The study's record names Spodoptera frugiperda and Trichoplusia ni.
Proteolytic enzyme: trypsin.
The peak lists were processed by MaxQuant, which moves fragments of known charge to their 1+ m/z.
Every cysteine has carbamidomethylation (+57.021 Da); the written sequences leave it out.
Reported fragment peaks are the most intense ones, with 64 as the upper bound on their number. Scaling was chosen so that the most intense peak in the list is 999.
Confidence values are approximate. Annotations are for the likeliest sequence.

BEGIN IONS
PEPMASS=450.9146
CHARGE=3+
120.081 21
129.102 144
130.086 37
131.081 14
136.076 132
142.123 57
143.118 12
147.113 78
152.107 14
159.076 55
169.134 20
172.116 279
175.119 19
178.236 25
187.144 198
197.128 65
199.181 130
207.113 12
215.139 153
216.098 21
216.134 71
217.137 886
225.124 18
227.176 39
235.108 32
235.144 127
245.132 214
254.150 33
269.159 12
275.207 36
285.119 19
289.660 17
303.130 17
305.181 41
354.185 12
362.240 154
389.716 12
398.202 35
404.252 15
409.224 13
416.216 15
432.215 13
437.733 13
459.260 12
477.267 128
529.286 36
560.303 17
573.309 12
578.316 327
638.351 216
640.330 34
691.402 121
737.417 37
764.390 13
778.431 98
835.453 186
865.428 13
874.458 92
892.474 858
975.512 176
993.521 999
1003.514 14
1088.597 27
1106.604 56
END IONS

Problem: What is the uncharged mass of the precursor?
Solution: 1349.722 Da = 3 × (m/z − 1.00728).

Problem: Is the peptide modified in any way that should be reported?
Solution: No modification to report.

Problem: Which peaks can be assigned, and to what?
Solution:
- 147.113: y1 +K
- 275.207: y2 +K
- 362.240: y3 +S
- 477.267: y4 +D
- 578.316: y5 +T
- 289.660: y5++
- 691.402: y6 +L
- 778.431: y7 +S
- 389.716: y7++
- 835.453: y8 +G
- 892.474: y9 +G
- 993.521: y10 +T
- 1106.604: y11 +I
- 245.132: b2 +MI
- 459.260: b4 +IT
- 573.309: b6 +GG
- 129.102: y1-H2O
- 130.086: y1-NH3
- 560.303: y5-H2O
- 409.224: y8-H2O++
- 437.733: y9-H2O++
- 975.512: y10-H2O
- 1088.597: y11-H2O
- 217.137: a2
- 131.081: int(TG-CO)
- 159.076: int(TG)
- 187.144: int(IT-CO)
- 197.128: int(IT-H2O)
- 199.181: int(II-CO)
- 215.139: int(IT)
- 216.098: int(TGG)
- 216.134: int(SK)
- 227.176: int(II)
- 303.130: int(TGGS)

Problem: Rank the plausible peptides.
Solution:
1. MIITGGSLTDSKK (prob. 0.99)

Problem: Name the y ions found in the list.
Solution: y1, y2, y3, y4, y5, y6, y7, y8, y9, y10 and y11.